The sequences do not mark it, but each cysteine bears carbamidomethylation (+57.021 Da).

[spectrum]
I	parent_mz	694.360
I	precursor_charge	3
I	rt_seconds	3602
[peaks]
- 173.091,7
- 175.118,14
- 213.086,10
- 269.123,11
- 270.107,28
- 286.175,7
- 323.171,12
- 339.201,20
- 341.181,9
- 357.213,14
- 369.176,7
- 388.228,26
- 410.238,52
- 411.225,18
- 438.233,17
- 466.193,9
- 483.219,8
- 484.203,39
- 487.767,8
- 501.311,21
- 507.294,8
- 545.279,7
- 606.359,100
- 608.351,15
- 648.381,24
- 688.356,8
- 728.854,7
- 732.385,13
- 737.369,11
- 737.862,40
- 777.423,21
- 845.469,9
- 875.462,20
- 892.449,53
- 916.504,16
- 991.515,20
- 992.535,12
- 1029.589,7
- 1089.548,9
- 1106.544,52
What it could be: {"(ac)-QGLAPVPNGVDVDEFINVR": "99%"}
Molecular formula: C92H145N25O30 | Protein match: Cadherin-8 (CDH8, P55286) | Location: 710-728 | Organism: Homo sapiens | Observed mass: 2080.058 Da
Fragment annotation:
m/z 175.118: y1
m/z 269.123: int PNG
m/z 323.171: b3-H2O
m/z 339.201: int GLAP
m/z 341.181: b3
m/z 388.228: y3
m/z 483.219: int PNGVD
m/z 501.311: y4
m/z 648.381: y5
m/z 688.356: parent-H2O 3+
m/z 728.854: y13-NH3 2+
m/z 737.369: y13 2+
m/z 777.423: y6
m/z 892.449: y7
m/z 991.515: y8
m/z 1106.544: y9

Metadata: Source organism: Homo sapiens. Enzyme: trypsin. Which fragmentation method? HCD.